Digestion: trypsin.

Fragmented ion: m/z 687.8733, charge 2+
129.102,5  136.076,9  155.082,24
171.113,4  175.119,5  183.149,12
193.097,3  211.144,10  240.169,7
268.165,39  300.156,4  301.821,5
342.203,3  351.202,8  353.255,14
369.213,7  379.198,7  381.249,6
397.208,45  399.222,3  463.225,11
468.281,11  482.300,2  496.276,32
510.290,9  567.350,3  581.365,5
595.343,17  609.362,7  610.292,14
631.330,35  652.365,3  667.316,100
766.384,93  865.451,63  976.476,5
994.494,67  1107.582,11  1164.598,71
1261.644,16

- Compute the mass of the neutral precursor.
  The expression (m/z − 1.00728) × 2 evaluates to 1373.732 Da.

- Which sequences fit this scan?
  IPGLEVVGFSNSR
Estimated confidence: near certain

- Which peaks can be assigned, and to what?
  internal PG: 155.08
internal GL: 171.11
y1: 175.12
a2: 183.15
b2: 211.14
a3: 240.17
b3: 268.17
internal GLE: 300.16
internal LEV: 342.20
a4: 353.26
b4: 381.25
internal PGLE: 397.21
internal GLEV: 399.22
y4: 463.23
a5: 482.30
internal PGLEV: 496.28
b5: 510.29
a6: 581.37
internal PGLEVV: 595.34
b6: 609.36
y5: 610.29
y12(2+): 631.33
y6: 667.32
y7: 766.38
y8: 865.45
y9-H2O: 976.48
y9: 994.49
y10: 1107.58
y11: 1164.60
y12: 1261.64